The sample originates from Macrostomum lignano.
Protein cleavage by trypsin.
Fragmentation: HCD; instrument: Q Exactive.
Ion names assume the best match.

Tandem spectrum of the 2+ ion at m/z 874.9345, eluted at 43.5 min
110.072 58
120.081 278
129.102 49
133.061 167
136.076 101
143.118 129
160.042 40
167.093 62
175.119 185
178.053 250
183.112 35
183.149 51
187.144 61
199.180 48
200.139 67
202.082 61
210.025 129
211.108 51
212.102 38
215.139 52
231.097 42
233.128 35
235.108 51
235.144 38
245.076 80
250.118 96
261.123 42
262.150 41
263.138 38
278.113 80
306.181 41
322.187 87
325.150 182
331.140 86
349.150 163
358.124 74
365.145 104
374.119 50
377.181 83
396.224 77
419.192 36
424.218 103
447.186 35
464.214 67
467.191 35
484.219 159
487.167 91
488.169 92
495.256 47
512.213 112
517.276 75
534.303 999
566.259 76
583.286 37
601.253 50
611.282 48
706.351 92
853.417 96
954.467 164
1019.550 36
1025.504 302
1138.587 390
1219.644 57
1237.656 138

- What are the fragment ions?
  175.119 y1 +R
534.303 y4 +PYV
706.351 y6 +GD
853.417 y7 +F
954.467 y8 +T
1025.504 y9 +A
1138.587 y10 +I
1237.656 y11 +V
235.108 b2 +FS
349.150 b3 +N
512.213 b4 +Y
611.282 b5 +V
517.276 y4-NH3
1219.644 y11-H2O
331.140 b3-H2O
484.219 a4
583.286 a5
202.082 int(SN)
233.128 int(PY-CO)
235.144 int(YV-CO)
250.118 int(NY-CO)
261.123 int(PY)
263.138 int(YV)
278.113 int(NY)
365.145 int(SNY)
377.181 int(NYV)
464.214 int(SNYV)
120.081 F immonium
136.076 Y immonium

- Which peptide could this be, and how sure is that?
  FSNYVIATFGDPYVR
Estimated confidence: confident

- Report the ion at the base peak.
  Assignment for m/z 534.303: y4, i.e. the last 4 residues (PYVR), charge 1+.

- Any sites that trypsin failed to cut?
  No missed sites.